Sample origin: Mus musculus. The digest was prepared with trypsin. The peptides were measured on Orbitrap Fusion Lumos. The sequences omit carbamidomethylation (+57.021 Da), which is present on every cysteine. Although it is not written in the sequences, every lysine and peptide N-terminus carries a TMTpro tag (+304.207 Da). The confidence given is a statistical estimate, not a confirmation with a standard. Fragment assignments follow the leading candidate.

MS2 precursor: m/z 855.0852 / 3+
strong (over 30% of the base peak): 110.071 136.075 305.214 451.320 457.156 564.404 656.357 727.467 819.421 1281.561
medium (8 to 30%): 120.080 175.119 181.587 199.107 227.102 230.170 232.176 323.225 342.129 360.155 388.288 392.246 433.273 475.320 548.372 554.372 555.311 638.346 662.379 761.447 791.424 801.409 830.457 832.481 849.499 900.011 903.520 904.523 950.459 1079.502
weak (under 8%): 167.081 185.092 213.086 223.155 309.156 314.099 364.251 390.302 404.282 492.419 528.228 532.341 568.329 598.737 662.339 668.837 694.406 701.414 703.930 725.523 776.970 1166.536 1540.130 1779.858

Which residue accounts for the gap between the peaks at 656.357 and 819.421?
The separation is 163.064, consistent with tyrosine (Y) at residue mass 163.063.

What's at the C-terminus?
Lysine, symbol K.

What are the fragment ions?
451.320 (y1 +K), 564.404 (y2 +L), 727.467 (y3 +Y), 392.246 (b1 +S), 555.311 (b2 +Y), 656.357 (b3 +T), 819.421 (b4 +Y), 950.459 (b5 +M), 1079.502 (b6 +E), 1166.536 (b7 +S), 1281.561 (b8 +D), 638.346 (b3-H2O), 801.409 (b4-H2O), 364.251 (a1), 791.424 (a4), 185.092 (int. DP-CO), 199.107 (int. PE-CO), 213.086 (int. DP), 227.102 (int. PE), 342.129 (int. DPE), 457.156 (int. DPED), 136.075 (imm. Y), 305.214 (whole tag)

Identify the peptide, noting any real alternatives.
1) SYTYMESDPEDDVYLK (confidence 0.99)